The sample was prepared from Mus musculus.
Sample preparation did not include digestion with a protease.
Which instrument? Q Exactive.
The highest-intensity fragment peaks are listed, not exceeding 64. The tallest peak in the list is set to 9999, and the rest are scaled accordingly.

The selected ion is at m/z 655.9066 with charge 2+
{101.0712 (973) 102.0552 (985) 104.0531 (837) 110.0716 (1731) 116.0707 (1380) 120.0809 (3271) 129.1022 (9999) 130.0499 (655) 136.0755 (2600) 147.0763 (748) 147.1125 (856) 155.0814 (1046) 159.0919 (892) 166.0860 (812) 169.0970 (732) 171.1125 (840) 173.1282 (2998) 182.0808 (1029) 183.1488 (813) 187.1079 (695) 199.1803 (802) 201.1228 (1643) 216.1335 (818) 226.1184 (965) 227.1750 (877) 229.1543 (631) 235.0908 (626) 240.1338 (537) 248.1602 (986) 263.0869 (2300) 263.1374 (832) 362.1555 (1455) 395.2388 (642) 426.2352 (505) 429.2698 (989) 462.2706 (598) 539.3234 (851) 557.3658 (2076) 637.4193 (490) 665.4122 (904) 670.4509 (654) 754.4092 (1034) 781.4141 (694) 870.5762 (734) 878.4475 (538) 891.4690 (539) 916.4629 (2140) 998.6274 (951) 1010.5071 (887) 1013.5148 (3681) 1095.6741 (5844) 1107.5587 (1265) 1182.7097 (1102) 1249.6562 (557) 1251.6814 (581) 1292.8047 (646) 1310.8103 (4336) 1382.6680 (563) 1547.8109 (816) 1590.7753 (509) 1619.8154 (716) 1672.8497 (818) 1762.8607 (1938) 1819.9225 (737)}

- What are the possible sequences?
  1. KSPGASLLPVLTK - very high, 99%

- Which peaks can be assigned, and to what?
  129.1022 -> y1-H2O | 147.1125 -> y1 | 216.1335 -> b2 | 248.1602 -> y2 | 557.3658 -> y5 | 670.4509 -> y6 | 870.5762 -> y8 | 998.6274 -> y10 | 1095.6741 -> y11 | 1182.7097 -> y12 | 1310.8103 -> precursor

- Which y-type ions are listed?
  y1, y2, y5, y6, y8, y10, y11 and y12.